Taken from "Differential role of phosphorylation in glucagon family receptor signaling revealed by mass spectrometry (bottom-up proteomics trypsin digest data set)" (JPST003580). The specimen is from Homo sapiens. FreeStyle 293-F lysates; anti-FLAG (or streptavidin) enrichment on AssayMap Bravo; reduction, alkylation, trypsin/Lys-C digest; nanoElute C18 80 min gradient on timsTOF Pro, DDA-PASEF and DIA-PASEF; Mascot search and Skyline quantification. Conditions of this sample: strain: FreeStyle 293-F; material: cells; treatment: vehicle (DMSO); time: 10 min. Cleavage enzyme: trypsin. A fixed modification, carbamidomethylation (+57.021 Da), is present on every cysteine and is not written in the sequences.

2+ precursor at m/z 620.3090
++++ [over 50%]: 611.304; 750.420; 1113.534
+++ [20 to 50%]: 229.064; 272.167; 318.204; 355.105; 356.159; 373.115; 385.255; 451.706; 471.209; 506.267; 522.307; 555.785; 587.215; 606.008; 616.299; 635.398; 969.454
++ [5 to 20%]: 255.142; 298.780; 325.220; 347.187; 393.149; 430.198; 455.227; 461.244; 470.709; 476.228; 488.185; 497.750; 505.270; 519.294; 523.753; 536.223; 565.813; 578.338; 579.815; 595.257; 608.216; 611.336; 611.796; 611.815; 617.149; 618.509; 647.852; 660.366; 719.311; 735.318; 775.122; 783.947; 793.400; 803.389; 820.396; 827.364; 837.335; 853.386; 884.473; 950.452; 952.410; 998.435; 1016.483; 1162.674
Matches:
- ETCVDLHLPR (99%)
Mods: only the fixed ones; Elemental formula: C52H86N16O17S; Monoisotopic mass: 1238.6078 Da; Share of listed intensity explained: 35%; Protein match: Serpin B4 (SERPINB4, P48594); Position in protein: 277-286; Organism: Homo sapiens; Neutral mass: 1238.603 Da
Peak labels: 272.167 = y_2+ | 385.255 = y_3+ | 522.307 = y_4+ | 635.398 = y_5+ | 318.204 = y_5++ | 750.420 = y_6+ | 505.270 = y_8++ | 555.785 = y_9++ | 255.142 = y_2-NH3+ | 373.115 = b_3-H2O+ | 587.215 = b_5-H2O+ | 950.452 = b_8-H2O+ | 611.304 = prec-H2O++ | 611.796 = prec-NH3++